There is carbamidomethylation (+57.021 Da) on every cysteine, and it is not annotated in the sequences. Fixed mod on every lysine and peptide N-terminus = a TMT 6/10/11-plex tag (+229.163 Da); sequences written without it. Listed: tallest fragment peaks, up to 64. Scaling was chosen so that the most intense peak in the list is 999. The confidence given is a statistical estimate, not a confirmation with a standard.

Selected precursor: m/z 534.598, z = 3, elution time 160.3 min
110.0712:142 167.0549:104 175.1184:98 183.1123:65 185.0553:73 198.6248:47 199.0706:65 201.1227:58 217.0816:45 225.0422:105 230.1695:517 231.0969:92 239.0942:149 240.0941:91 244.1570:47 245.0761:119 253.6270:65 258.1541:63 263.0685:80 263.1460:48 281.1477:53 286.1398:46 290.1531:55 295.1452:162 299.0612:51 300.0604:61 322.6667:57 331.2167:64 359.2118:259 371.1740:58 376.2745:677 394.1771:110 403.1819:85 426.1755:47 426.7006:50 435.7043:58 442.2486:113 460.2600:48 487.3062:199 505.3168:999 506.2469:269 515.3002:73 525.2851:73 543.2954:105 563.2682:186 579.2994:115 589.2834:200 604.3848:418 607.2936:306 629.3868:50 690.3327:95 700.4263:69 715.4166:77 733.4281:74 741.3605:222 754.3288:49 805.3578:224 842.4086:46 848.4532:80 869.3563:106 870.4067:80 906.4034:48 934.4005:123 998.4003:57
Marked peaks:
m/z 376.2745: y1 +K
m/z 505.3168: y2 +E
m/z 604.3848: y3 +V
m/z 733.4281: y4 +E
m/z 848.4532: y5 +D
m/z 359.2118: b1 +E
m/z 506.2469: b2 +M[Oxidation]
m/z 607.2936: b3 +T
m/z 754.3288: b4 +M[Oxidation]
m/z 869.3563: b5 +D
m/z 998.4003: b6 +E
m/z 487.3062: y2-H2O
m/z 244.1570: y2-H2O++
m/z 715.4166: y4-H2O
m/z 442.2486: b2-CH4SO
m/z 543.2954: b3-CH4SO
m/z 589.2834: b3-H2O
m/z 690.3327: b4-CH4SO
m/z 805.3578: b5-CH4SO
m/z 934.4005: b6-CH4SO
m/z 331.2167: a1
m/z 579.2994: a3
m/z 217.0816: internal DE-CO
m/z 245.0761: internal DE
m/z 263.0685: internal M[Oxidation]D
m/z 230.1695: tag ion
Plausible peptides:
1) EM[Oxidation]TM[Oxidation]DEVEK [0.99]
Modified residues: oxidation on M2 and oxidation on M4; Chemical formula: C60[13C]8H114N12[15N]2O25S2; Cleavages seen: 8 of 8; Organism: Chlamydomonas reinhardtii; Residues the ladder does not order: none

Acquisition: The sample is from Chlamydomonas reinhardtii. Recorded for this sample: method: TMT 6-plex, Q Exactive Plus. The proteins had been digested by trypsin. These are HCD spectra.